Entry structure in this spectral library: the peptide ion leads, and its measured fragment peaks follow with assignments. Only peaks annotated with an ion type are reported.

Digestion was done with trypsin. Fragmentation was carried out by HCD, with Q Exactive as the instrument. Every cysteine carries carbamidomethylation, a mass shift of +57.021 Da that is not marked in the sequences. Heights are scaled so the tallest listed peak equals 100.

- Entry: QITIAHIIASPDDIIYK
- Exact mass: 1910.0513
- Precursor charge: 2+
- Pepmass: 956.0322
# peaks
[129.103, 54] = y(1)-H2O
[130.087, 23] = y(1)-NH3
[136.076, 32] = immonium Y
[147.113, 52] = y(1)
[197.128, 24] = internal IT-H2O
[199.180, 36] = internal II-CO
[209.104, 14] = internal AH
[214.155, 38] = a(2)
[215.139, 13] = internal IT
[227.176, 35] = internal II
[242.150, 28] = b(2)
[292.166, 19] = y(2)-H2O
[310.177, 100] = y(2)
[322.188, 15] = internal IAH
[325.187, 32] = b(3)-H2O
[326.171, 28] = b(3)-NH3
[328.115, 48] = internal PDD
[343.198, 27] = b(3)
[415.147, 18] = internal SPDD
[423.263, 24] = y(3)
[438.271, 23] = b(4)-H2O
[509.312, 20] = b(5)-H2O
[527.318, 16] = b(5)
[536.343, 17] = y(4)
[646.367, 20] = b(6)-H2O
[647.354, 37] = b(6)-NH3
[651.371, 18] = y(5)
[664.379, 35] = b(6)
[679.358, 15] = b(13)-H2O²⁺
[759.451, 14] = b(7)-H2O
[760.439, 26] = b(7)-NH3
[777.459, 29] = b(7)
[863.454, 27] = y(7)
[873.525, 14] = b(8)-NH3
[890.551, 13] = b(8)
[944.563, 23] = b(9)-NH3
[947.527, 18] = precursor-NH3²⁺
[950.481, 20] = y(8)
[961.581, 15] = b(9)
[1021.515, 27] = y(9)
[1030.603, 17] = b(10)-H2O
[1031.595, 19] = b(10)-NH3
[1048.610, 15] = b(10)
[1134.605, 59] = y(10)
[1247.679, 30] = y(11)
[1358.709, 23] = b(13)-NH3
[1375.725, 14] = b(13)
[1384.748, 28] = y(12)
//
How sure: 0.99

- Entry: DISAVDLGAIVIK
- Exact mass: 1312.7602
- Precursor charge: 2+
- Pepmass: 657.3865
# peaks
[129.102, 19] = y(1)-H2O
[130.086, 8] = y(1)-NH3
[147.113, 18] = y(1)
[201.124, 100] = a(2)
[211.108, 9] = b(2)-H2O
[229.118, 23] = b(2)
[242.150, 10] = internal LGA
[260.197, 13] = y(2)
[298.140, 27] = b(3)-H2O
[316.151, 7] = b(3)
[341.219, 14] = internal GAIV
[357.177, 21] = internal DLGA
[359.266, 13] = y(3)
[369.177, 20] = b(4)-H2O
[373.172, 9] = internal SAVD
[387.191, 7] = b(4)
[600.406, 13] = y(6)
[713.494, 12] = y(7)
[828.528, 18] = y(8)
[927.585, 8] = y(9)
[955.510, 10] = b(10)
//
How sure: 0.99

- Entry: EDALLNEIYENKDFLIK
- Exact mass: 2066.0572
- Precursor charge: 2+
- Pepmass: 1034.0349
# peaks
[120.081, 16] = immonium F
[129.102, 21] = y(1)-H2O
[130.086, 17] = y(1)-NH3
[136.076, 25] = immonium Y
[147.113, 40] = y(1)
[187.071, 10] = internal DA
[227.066, 13] = b(2)-H2O
[227.175, 10] = internal LL
[228.134, 8] = internal LN
[244.093, 15] = internal NE
[245.076, 35] = b(2)
[260.196, 25] = y(2)
[293.113, 11] = internal YE
[298.104, 19] = b(3)-H2O
[300.155, 12] = internal DAL
[316.114, 100] = b(3)
[357.177, 24] = internal LNE
[401.202, 13] = a(4)
[411.186, 20] = b(4)-H2O
[429.200, 39] = b(4)
[470.261, 10] = internal LLNE
[520.349, 22] = y(4)
[542.289, 9] = b(5)
[635.381, 8] = y(5)
[785.370, 11] = b(7)
[877.516, 11] = y(7)
[1282.701, 14] = y(10)
//
How sure: 0.99

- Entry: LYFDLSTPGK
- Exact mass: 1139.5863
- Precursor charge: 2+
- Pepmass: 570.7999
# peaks
[120.081, 36] = immonium F
[129.102, 25] = y(1)-H2O
[130.086, 8] = y(1)-NH3
[136.076, 100] = immonium Y
[147.113, 13] = y(1)
[155.081, 4] = internal PG
[171.076, 3] = internal ST-H2O
[186.124, 5] = y(2)-H2O
[189.087, 6] = internal ST
[201.123, 6] = internal LS
[204.134, 13] = y(2)
[235.108, 4] = internal FD-CO
[249.159, 60] = a(2)
[263.102, 5] = internal FD
[277.153, 12] = b(2)
[283.176, 5] = y(3)-H2O
[301.187, 70] = y(3)
[376.183, 3] = internal FDL
[402.235, 6] = y(4)
[489.269, 8] = y(5)
[602.350, 11] = y(6)
[717.376, 9] = y(7)
[864.446, 20] = y(8)
[1027.505, 5] = y(9)
//
How sure: 0.99

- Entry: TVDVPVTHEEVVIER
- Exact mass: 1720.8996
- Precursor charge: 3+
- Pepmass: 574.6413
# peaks
[169.134, 16] = internal VP-CO
[173.129, 100] = a(2)
[175.119, 20] = y(1)
[183.113, 4] = b(2)-H2O
[187.108, 13] = internal VD-CO
[197.128, 12] = internal VP
[201.124, 23] = b(2)
[215.103, 3] = internal VD
[239.114, 9] = internal TH
[267.108, 3] = internal HE
[280.167, 3] = internal PVT-H2O
[298.178, 6] = internal PVT
[312.153, 4] = internal DVP
[316.149, 17] = b(3)
[417.243, 4] = y(3)
[505.768, 9] = y(8)²⁺
[516.313, 6] = y(4)
[556.289, 14] = y(9)²⁺
[605.826, 3] = y(10)²⁺
[615.383, 7] = y(5)
[645.345, 4] = y(11)-H2O²⁺
[654.352, 23] = y(11)²⁺
[744.427, 10] = y(6)
[1010.528, 16] = y(8)
[1111.574, 17] = y(9)
[1210.640, 6] = y(10)
[1307.692, 4] = y(11)
//
How sure: 0.99